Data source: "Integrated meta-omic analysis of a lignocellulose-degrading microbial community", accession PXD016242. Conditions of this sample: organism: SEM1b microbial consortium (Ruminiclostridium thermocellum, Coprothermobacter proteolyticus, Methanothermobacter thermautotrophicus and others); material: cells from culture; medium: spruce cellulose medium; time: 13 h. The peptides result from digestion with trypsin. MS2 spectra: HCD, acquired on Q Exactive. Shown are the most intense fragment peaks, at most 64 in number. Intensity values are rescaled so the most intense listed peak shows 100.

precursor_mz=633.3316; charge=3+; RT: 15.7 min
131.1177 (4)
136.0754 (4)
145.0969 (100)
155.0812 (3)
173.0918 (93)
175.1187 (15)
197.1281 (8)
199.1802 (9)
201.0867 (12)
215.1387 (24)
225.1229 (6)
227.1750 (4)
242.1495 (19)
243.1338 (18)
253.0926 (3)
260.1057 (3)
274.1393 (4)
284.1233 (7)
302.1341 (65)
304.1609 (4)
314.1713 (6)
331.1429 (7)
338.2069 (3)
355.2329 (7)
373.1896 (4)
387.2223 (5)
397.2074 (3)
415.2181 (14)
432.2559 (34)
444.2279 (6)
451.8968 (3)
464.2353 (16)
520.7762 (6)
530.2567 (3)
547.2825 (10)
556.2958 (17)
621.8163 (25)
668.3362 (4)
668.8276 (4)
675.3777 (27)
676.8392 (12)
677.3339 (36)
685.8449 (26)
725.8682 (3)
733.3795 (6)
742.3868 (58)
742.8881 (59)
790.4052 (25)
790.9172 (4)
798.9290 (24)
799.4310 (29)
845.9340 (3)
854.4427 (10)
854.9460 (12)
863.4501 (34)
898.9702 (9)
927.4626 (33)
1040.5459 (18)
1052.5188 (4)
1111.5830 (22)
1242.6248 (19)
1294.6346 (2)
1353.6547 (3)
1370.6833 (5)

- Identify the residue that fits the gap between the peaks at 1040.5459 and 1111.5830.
  The distance between the peaks is 71.0371, which fits the residue mass of alanine (A), 71.0371.

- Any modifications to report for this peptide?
  No modification to report.

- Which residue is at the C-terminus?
  That is lysine (K).

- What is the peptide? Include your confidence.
  TAEIIQMALHDKDREK (prob. 0.99)

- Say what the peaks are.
  a2 = 145.10; b2 = 173.09; b3 = 302.13; y12^2 13C = 742.89; y12^2 = 742.39; y11-NH3^2 = 677.33; y3 = 432.26; y14^2 = 863.45; y7 = 927.46; y13^2 13C = 799.43; y5 = 675.38; y11^2 = 685.84; y10^2 = 621.82; y6 = 790.41; internal EI-CO = 215.14; y13^2 = 798.93; y9 = 1111.58; internal IQ = 242.15; y10 = 1242.62; y8 = 1040.55; internal EI = 243.13; y9^2 = 556.30; y7^2 = 464.24; b4 = 415.22; y11-H2O^2 = 676.84; internal AE = 201.09; y14-H2O^2 13C = 854.95; y4 = 547.28; y14-H2O^2 = 854.44; y15^2 = 898.97; internal II-CO = 199.18; internal IIQ = 355.23; b3-H2O = 284.12; internal QMA = 331.14; internal AEI = 314.17; y8^2 = 520.78; internal EI-H2O = 225.12; internal IQMA = 444.23; y12-H2O^2 = 733.38; y11 = 1370.68; a4 = 387.22; a3 = 274.14; internal IQM = 373.19; internal II = 227.18; y11-NH3 = 1353.65; internal QM = 260.11; internal HD = 253.09; y4-NH3 = 530.26; b2-H2O = 155.08; b4-H2O = 397.21

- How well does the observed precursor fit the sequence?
  Calc. m/z 633.3315, error +0.1 ppm.

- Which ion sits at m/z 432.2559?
  Ion: y3. m/z: 432.2559. Corresponds to the last 3 residues (REK), charge 1+.